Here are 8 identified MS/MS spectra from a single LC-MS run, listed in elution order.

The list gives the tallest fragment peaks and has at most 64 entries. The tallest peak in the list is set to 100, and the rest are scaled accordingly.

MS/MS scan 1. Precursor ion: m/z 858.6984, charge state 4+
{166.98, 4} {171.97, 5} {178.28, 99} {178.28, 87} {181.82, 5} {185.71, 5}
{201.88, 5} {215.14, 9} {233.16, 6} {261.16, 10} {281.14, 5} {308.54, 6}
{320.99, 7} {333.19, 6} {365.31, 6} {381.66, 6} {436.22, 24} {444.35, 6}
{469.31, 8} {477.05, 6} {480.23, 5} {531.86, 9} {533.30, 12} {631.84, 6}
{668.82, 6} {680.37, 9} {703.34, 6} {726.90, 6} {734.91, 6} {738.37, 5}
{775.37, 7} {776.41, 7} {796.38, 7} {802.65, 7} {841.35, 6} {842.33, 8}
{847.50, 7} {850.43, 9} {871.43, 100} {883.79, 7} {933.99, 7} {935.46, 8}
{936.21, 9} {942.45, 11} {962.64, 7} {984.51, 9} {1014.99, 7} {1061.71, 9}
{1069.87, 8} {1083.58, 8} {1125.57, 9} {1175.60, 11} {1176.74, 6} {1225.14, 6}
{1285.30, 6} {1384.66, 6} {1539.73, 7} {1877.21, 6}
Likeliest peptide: KLNIPIIGIVDTNC[+71.0371]DPDEIDVVIPANDDAIR
Certainty: 0.90
What each peak is:
y8++: 436.22
b4+: 469.31
y6+: 703.34
y8+: 871.43
b9+: 962.64
y9+: 984.51
b10+: 1061.71
y10+: 1083.58
b20++: 1125.57
b11+: 1176.74

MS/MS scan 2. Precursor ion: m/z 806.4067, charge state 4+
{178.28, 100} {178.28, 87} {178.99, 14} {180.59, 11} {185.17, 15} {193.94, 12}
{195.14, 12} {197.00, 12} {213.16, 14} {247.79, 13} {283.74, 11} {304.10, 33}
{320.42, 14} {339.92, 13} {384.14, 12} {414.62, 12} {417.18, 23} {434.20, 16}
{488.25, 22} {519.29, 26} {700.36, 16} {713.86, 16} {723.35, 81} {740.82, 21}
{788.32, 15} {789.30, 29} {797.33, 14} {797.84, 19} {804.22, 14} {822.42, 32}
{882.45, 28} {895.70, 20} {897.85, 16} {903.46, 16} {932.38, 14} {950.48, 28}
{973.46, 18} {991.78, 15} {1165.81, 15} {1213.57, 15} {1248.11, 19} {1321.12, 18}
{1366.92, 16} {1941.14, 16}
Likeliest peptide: GMDIVIVTTANTDEEARELLTQVGM[Oxidation]PFQK
Certainty: 0.90
What each peak is:
b3+: 304.10
b4+: 417.18
y4+: 519.29
y6+: 723.35
y7+: 822.42
y8+: 950.48
b18++: 973.46
y22++: 1248.11

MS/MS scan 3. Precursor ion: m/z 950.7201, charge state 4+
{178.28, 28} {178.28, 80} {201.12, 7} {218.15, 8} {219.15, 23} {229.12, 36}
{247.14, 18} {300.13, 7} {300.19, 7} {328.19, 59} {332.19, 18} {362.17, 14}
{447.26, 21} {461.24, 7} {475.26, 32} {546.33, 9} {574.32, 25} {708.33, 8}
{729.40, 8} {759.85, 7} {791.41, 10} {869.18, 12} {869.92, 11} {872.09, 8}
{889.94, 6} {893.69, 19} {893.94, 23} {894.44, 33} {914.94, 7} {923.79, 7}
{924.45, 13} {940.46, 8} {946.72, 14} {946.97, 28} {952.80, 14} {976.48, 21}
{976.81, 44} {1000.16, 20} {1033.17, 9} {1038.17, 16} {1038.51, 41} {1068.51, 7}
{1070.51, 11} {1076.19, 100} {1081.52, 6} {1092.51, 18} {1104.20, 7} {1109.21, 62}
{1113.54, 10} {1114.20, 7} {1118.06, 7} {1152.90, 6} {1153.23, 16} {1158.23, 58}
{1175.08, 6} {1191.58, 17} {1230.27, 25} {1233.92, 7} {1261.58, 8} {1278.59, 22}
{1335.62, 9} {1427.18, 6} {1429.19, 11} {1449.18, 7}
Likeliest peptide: LDVFVNNAASGVLRPVMELEETHWDWTMNINAK
Certainty: 0.90
What each peak is:
a2+: 201.12
y2+: 218.15
internal VF-CO: 219.15
b2+: 229.12
internal VF: 247.14
internal NNA: 300.13
a3+: 300.19
b3+: 328.19
y3+: 332.19
internal DVF: 362.17
a4+: 447.26
internal DVFV: 461.24
b4+: 475.26
a5+: 546.33
b5+: 574.32
y11++: 708.33
y7+: 791.41
y31++++: 893.69
y31++++ isotope: 893.94
y23+++: 923.79
y24+++: 952.80
y25+++: 976.48
y25+++ isotope: 976.81
y26+++: 1000.16
y27+++: 1038.17
y27+++ isotope: 1038.51
y28+++: 1076.19
y9+: 1092.51
y29+++: 1109.21
y30+++: 1158.23
y10+: 1278.59

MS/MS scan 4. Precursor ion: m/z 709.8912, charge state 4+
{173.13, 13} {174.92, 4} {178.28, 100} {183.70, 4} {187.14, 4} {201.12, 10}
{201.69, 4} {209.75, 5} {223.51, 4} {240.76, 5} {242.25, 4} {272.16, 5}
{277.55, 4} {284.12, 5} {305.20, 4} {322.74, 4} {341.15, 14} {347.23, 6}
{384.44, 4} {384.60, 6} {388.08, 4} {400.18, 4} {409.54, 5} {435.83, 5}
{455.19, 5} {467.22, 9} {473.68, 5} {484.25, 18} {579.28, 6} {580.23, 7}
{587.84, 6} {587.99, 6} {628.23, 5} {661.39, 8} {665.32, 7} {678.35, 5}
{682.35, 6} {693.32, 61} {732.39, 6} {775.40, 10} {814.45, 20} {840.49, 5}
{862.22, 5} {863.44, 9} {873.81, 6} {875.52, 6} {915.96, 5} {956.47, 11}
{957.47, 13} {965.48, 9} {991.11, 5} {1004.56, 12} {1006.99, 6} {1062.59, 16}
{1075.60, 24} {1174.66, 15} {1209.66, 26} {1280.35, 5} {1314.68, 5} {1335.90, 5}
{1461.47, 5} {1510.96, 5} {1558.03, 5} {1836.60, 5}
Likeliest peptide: SLAILIHGDAAFPGEGIVAETLNLSSLK
Certainty: 0.90
What each peak is:
a2+: 173.13
b2+: 201.12
b3+: 272.16
internal PGE: 284.12
internal PGEG: 341.15
y3+: 347.23
y11++: 587.84
y6+: 661.39
b16++: 775.40
y16++: 814.45
y8+: 875.52
y9+: 1004.56
b11+: 1062.59
y10+: 1075.60
y11+: 1174.66
b12+: 1209.66

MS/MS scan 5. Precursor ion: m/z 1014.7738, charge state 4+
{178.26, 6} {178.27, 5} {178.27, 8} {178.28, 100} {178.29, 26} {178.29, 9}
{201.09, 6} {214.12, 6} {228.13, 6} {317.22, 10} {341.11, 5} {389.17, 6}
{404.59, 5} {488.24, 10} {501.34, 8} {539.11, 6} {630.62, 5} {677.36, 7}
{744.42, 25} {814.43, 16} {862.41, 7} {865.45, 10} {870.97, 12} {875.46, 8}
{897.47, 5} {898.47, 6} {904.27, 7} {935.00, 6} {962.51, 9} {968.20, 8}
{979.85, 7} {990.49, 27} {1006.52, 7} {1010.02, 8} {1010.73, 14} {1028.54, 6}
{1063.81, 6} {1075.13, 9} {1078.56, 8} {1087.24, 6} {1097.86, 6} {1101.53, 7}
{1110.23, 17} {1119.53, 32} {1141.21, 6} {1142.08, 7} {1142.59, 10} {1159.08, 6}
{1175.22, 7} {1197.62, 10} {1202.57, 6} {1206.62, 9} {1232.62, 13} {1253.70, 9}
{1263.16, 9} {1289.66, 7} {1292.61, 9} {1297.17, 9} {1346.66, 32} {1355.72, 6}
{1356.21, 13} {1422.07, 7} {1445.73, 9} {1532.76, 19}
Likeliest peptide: VDTATPANQKNLVFQIGANATQQISVNIEDMGADALGIK
Certainty: 0.90
What each peak is:
y3+: 317.22
internal DTAT: 389.17
b5+: 488.24
y5+: 501.34
y8+: 744.42
b15++: 814.43
b16++: 870.97
y9+: 875.46
b18++: 935.00
y10+: 990.49
y11-H2O+: 1101.53
y11+: 1119.53
y12+: 1232.62
b25-H2O++: 1297.17
y13+: 1346.66
b26++: 1355.72
b26++ isotope: 1356.21
y14+: 1445.73
y15+: 1532.76

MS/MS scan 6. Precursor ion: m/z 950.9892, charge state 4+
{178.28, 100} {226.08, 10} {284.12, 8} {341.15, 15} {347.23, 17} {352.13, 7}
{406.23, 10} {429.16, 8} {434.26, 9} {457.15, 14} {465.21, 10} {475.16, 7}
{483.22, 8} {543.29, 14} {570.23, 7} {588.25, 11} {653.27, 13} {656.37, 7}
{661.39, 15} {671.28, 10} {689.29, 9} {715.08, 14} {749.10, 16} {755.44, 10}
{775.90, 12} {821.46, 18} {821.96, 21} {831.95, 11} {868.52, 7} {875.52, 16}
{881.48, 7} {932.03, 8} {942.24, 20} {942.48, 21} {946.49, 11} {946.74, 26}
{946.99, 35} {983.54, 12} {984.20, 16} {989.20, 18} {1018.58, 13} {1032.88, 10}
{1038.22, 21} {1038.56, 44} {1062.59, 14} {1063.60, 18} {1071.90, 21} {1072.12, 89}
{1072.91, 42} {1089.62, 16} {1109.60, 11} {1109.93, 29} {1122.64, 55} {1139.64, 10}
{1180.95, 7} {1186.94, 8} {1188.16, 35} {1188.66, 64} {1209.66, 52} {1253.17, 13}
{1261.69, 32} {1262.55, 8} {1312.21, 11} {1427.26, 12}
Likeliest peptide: ENGC[+71.0371]LTFLDNTFMTPALQRPLDLGVDIVLHSATK
Certainty: 0.90
What each peak is:
b2-H2O+: 226.08
y4+: 406.23
b4-H2O+: 457.15
b4+: 475.16
y5+: 543.29
b5-H2O+: 570.23
b5+: 588.25
y6+: 656.37
b6-H2O+: 671.28
b6+: 689.29
y20+++: 715.08
y7+: 755.44
y8+: 868.52
p-H2O++++: 946.49
p-NH3++++: 946.74
p-NH3++++ isotope: 946.99
y9+: 983.54
y27+++: 989.20
y28+++: 1038.22
y28+++ isotope: 1038.56
y20-NH3++: 1063.60
y29+++: 1071.90
y20++: 1072.12
y30+++: 1109.60
y30+++ isotope: 1109.93
y21++: 1122.64
y11+: 1139.64
y22++: 1188.16
y22++ isotope: 1188.66
y23-NH3++: 1253.17
y23++: 1261.69
y24++: 1312.21

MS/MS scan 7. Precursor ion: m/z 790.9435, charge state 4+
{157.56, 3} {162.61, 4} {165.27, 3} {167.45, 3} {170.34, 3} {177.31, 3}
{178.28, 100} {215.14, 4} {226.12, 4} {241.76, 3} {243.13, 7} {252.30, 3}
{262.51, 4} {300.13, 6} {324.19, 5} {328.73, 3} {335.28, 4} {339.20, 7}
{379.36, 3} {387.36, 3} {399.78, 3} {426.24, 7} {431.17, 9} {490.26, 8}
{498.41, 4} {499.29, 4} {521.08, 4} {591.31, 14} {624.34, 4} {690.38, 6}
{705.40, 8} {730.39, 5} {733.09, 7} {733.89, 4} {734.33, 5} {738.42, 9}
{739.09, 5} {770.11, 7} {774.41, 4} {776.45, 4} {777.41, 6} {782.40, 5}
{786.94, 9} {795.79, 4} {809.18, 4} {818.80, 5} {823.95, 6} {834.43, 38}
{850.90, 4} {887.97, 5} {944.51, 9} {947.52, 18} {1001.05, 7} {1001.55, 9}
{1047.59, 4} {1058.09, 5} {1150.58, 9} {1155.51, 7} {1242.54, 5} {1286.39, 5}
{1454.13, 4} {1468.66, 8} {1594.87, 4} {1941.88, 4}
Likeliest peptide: EVIVSPLATEVIHQEDKLIVIGSVTDISR
Certainty: 0.90
What each peak is:
b3-H2O+: 324.19
y4+: 490.26
y5+: 591.31
y6+: 690.38
b21+++: 776.45
y7+: 777.41
y8+: 834.43
y9+: 947.52
b18++: 1001.55
b19++: 1058.09

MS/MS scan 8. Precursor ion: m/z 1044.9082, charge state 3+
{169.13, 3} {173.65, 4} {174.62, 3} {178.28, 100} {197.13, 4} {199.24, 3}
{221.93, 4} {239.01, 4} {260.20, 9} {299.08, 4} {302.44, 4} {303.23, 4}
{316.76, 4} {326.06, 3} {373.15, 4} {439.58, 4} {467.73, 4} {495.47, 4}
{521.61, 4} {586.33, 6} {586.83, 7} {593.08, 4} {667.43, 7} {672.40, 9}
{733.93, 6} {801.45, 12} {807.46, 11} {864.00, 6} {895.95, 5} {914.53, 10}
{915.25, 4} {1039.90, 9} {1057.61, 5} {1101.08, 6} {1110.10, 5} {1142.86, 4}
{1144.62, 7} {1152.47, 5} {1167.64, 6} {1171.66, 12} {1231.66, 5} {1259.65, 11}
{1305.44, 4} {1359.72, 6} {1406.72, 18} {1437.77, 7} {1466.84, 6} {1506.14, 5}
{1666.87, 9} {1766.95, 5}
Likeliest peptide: RNGILISGFVNPVVFLFDTELEQQGVLK
Certainty: 0.90
What each peak is:
y2+: 260.20
b11++: 586.33
b11++ isotope: 586.83
b6+: 667.43
y6+: 672.40
b14++: 733.93
y7+: 801.45
b15++: 807.46
b16++: 864.00
y8+: 914.53
b10+: 1057.61
b20-H2O++: 1101.08
b20++: 1110.10
y10+: 1144.62
b11+: 1171.66
y11+: 1259.65
y12+: 1406.72
b14+: 1466.84
y14+: 1666.87

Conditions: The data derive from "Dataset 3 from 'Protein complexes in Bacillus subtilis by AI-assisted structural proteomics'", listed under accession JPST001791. Sampled organism(s): Bacillus subtilis subsp. subtilis str. 168. Digestion protease: trypsin. MS instrument: Orbitrap Fusion Lumos.